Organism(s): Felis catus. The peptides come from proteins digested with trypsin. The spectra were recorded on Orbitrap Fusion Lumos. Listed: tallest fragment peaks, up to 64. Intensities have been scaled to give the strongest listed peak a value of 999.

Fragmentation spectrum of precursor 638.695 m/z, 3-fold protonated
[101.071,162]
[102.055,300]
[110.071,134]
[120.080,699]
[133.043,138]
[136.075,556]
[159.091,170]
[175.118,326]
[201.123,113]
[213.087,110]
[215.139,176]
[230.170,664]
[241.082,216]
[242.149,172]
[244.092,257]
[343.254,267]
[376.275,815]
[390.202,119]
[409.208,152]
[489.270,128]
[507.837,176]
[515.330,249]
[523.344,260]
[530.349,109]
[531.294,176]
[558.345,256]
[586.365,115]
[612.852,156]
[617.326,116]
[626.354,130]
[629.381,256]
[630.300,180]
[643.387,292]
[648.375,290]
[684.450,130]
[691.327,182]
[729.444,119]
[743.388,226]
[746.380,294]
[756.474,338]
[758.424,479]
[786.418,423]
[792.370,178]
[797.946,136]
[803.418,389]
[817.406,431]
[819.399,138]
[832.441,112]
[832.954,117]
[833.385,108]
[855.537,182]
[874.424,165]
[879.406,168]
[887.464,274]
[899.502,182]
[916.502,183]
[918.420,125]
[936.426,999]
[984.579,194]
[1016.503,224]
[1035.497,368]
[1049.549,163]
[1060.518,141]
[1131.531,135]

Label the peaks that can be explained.
175.12: y1, 515.33: y4, 643.39: y5, 756.47: y6, 855.54: y7, 984.58: y8, 390.20: b1, 489.27: b2, 617.33: b3, 746.38: b4, 817.41: b5, 626.35: y5-NH3, 101.07: imm(Q), 102.06: imm(E), 133.04: imm(C(cam)), 230.17: intact tag

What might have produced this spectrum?
1. (+229.16)-C(+57.02)VQEALEVIQLNIR - 0.99

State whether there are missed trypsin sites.
Zero missed sites.

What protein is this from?
Leucyl and cystinyl aminopeptidase (LNPEP, A0ABI7WLQ8), residues 1003 to 1016.

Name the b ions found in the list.
b1, b2, b3, b4 and b5.

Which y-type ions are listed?
y1, y4, y5, y6, y7 and y8.